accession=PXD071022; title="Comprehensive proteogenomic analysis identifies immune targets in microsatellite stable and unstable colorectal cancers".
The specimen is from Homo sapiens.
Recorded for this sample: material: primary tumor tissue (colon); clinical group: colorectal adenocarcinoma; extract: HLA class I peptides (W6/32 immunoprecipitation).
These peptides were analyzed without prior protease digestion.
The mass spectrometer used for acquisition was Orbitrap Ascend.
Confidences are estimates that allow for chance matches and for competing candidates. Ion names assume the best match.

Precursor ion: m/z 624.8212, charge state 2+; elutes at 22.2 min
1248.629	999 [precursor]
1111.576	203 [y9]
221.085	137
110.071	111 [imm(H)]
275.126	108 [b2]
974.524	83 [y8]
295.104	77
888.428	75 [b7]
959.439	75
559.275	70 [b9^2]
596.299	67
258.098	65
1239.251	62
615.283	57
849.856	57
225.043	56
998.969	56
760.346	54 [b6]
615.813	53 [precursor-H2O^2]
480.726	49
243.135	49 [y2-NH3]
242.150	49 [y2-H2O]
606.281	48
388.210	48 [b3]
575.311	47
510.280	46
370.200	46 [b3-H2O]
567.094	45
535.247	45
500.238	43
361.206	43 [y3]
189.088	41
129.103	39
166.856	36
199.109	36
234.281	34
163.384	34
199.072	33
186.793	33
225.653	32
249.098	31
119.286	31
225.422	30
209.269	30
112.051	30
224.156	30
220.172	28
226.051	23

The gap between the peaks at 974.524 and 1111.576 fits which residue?
Taking the difference yields 137.052, in agreement with histidine (H), residue mass 137.059.

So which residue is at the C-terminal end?
Leucine or isoleucine (L/I).

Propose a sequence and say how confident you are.
HHLENEKTQL
Conf.: very strong, 99%

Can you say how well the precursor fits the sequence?
Error in ppm: +1.6 (calculated m/z 624.8202).